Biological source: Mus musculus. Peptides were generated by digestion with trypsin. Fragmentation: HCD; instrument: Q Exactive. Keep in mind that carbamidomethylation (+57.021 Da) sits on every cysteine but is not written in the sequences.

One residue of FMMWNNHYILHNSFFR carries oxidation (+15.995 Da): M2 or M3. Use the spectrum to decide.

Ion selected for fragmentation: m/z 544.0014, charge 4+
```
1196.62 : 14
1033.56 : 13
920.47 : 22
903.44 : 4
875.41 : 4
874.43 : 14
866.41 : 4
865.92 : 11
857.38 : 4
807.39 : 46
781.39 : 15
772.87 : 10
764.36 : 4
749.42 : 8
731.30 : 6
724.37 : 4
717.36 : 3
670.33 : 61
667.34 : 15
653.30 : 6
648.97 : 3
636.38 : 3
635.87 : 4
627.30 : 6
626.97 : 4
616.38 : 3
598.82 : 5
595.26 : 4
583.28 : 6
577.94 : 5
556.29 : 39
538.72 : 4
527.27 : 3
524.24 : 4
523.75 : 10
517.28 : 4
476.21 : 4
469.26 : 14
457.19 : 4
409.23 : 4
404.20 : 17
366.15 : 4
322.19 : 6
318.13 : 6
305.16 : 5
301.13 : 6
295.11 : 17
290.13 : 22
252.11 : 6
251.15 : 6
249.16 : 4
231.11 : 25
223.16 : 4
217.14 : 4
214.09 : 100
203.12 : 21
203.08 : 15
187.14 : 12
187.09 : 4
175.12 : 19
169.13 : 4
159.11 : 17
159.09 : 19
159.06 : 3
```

site: M2 | peptide: FM[+15.9949]MWNNHYILHNSFFR. It is M2, and not M3, that fits b2 at 295.11 and y14+++ at 626.97.

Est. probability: 95%
Next best: FMM[+15.9949]WNNHYILHNSFFR - 5%
Peak identities (best match):
- 159.09: Imm-W
- 175.12: y1
- 223.16: int(LH-CO)
- 231.11: b2-CH4SO
- 251.15: int(LH)
- 252.11: int(NH)
- 290.13: int(MW-CO)
- 295.11: b2
- 301.13: int(WN)
- 305.16: y2-NH3
- 318.13: int(MW)
- 322.19: y2
- 404.20: y6++
- 469.26: y3
- 517.28: y8++
- 556.29: y4
- 583.28: y13+++
- 598.82: y9++
- 626.97: y14+++
- 627.30: y14+++ M+1
- 653.30: y5-NH3
- 667.34: y10++
- 670.33: y5
- 724.37: y11++
- 772.87: y12-NH3++
- 781.39: y12++
- 807.39: y6
- 865.92: y13-NH3++
- 874.43: y13++
- 903.44: y7-NH3
- 920.47: y7
- 1033.56: y8
- 1196.62: y9